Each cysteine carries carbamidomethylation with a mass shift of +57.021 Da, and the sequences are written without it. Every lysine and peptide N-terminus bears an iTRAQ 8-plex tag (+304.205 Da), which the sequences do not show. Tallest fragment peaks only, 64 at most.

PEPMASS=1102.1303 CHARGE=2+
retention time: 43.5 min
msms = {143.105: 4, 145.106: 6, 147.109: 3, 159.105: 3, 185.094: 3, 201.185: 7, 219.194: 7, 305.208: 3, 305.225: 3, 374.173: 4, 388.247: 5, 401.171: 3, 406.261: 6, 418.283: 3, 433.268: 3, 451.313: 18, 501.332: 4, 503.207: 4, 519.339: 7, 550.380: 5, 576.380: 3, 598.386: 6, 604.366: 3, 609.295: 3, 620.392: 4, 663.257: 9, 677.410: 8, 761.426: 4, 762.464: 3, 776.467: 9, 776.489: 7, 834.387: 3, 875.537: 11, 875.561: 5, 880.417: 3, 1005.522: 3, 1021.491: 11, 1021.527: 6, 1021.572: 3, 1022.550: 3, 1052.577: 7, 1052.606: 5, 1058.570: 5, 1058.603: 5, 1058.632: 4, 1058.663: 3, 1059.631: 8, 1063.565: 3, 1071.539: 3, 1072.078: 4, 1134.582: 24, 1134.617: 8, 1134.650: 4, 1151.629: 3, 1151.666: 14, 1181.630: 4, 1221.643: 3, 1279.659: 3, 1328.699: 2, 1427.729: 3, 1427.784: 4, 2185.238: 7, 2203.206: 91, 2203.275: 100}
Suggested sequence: TITGVVFEPFEEVK (50%) or TLTGVVFEPFEEVK (50%)
Interpreted peaks for the leading candidate: 451.313 = y1, 1151.666 = b8, 677.410 = b4, 519.339 = b2, 776.489 = b5, 406.261 = b1, 875.561 = b6, 1052.606 = y6, 550.380 = y2, 1427.784 = y9, 501.332 = b2-H2O, 620.392 = b3, 1181.630 = y7, 1328.699 = y8

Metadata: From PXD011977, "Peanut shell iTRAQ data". The specimen is from Arachis hypogaea. Conditions of this sample: run type: fraction series; material: shell; extract: high-pH reversed-phase peptide fraction; itraq channels: mixed treatment conditions. Proteolytic enzyme: trypsin. Data were collected on TripleTOF 5600.